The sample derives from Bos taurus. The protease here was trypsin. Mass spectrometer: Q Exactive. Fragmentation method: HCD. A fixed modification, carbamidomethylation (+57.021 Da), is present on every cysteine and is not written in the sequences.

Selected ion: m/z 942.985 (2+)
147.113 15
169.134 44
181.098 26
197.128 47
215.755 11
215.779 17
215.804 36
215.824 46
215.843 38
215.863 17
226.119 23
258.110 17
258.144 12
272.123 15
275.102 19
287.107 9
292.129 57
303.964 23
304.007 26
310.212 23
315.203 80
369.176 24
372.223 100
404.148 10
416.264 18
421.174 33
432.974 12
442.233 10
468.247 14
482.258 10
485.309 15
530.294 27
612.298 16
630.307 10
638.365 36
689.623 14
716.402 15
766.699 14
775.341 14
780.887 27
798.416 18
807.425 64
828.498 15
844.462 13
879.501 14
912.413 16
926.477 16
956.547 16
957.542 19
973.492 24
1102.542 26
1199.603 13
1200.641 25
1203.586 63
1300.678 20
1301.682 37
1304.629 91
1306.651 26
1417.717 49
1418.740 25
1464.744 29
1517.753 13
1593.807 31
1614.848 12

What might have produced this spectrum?
GDVPVLTTEDNTISQPAK, probability 99%

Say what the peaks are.
1304.629 y12
315.203 y3
807.425 y15(2+)
1203.586 y11
1417.717 y13
530.294 y5
1102.542 y10
973.492 y9
369.176 b4
310.212 internal PVL
798.416 y15-18(2+)
147.113 y1
272.123 b3
468.247 b5
Likely also present: YQEYTNELQETLPQK [z=2] - b2 292.129, y3 372.223, b3 421.174, y4 485.309, y8 956.547, y11 1300.678